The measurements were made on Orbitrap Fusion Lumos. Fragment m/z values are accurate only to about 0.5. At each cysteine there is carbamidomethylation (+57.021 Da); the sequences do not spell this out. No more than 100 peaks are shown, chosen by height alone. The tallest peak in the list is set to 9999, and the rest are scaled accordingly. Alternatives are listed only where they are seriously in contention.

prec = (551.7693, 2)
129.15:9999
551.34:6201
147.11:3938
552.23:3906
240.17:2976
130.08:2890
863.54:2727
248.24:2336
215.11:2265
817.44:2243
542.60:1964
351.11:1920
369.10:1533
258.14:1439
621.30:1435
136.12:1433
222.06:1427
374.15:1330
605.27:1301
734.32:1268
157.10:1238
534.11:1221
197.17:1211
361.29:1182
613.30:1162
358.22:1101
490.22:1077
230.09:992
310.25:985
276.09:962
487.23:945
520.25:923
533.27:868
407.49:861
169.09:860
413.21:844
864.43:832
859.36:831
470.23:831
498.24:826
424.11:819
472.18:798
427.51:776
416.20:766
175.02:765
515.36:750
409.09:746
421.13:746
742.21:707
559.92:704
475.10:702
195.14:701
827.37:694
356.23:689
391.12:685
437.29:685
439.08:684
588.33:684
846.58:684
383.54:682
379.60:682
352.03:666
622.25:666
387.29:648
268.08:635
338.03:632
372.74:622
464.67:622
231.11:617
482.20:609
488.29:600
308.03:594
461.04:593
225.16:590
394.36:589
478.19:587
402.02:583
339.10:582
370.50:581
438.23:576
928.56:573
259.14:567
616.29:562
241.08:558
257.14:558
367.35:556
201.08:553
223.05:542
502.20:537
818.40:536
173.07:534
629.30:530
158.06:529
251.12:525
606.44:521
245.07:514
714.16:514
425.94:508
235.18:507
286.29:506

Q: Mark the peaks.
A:
mz,ion
147.11,y1 +K
248.24,y2 +T
361.29,y3 +L
490.22,y4 +E
605.27,y5 +D
734.32,y6 +E
863.54,y7 +E
240.17,b2 +[-17.0265]-QK
369.10,b3 +E
498.24,b4 +E
613.30,b5 +D
129.15,y1-H2O
588.33,y5-NH3
222.06,b2-H2O
351.11,b3-H2O
827.37,a7
352.03,b3-H2O 13C
606.44,y5 13C
864.43,y7 13C

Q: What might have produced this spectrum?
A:
1. [-17.0265]-QKEEDELTK	99%

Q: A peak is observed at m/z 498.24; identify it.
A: The peak at m/z 498.24 belongs to b4, i.e. the first 4 residues (QKEE), charge 1+.

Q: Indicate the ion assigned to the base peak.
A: The signal at m/z 129.15 is annotated y1-H2O: the last residue (K), charge 1+ after loss of water.